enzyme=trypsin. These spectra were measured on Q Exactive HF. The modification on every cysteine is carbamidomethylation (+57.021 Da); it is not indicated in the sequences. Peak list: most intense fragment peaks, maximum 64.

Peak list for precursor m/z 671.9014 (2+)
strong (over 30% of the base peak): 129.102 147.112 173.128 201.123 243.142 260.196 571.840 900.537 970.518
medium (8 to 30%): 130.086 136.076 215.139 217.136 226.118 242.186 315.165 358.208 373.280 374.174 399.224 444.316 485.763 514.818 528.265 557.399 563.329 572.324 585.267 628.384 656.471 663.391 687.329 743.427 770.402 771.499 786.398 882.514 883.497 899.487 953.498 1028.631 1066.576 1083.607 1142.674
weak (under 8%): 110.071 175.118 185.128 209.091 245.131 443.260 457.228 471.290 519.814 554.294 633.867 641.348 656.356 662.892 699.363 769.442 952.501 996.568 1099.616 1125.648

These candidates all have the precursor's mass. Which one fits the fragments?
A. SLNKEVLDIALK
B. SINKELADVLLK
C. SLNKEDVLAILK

SLNKEDVLAILK, listed as C. b and y ions that find a matching peak: 15 for A, 16 for B and 22 for C.

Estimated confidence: 0.99
Fragment ions: 147.112: y1, 260.196: y2, 373.280: y3, 444.316: y4, 557.399: y5, 656.471: y6, 771.499: y7, 900.537: y8, 1028.631: y9, 514.818: y9 2+, 1142.674: y10, 571.840: y10 2+, 628.384: y11 2+, 201.123: b2, 315.165: b3, 443.260: b4, 687.329: b6, 786.398: b7, 899.487: b8, 970.518: b9, 485.763: b9 2+, 1083.607: b10, 129.102: y1-H2O, 130.086: y1-NH3, 242.186: y2-H2O, 1125.648: y10-NH3, 563.329: y10-NH3 2+, 554.294: b5-H2O, 952.501: b9-H2O, 953.498: b9-NH3, 1066.576: b10-NH3, 173.128: a2, 662.892: p-H2O 2+, 663.391: p-NH3 2+, 185.128: internal LA, 243.142: internal NK, 399.224: internal DVLA, 457.228: internal EDVL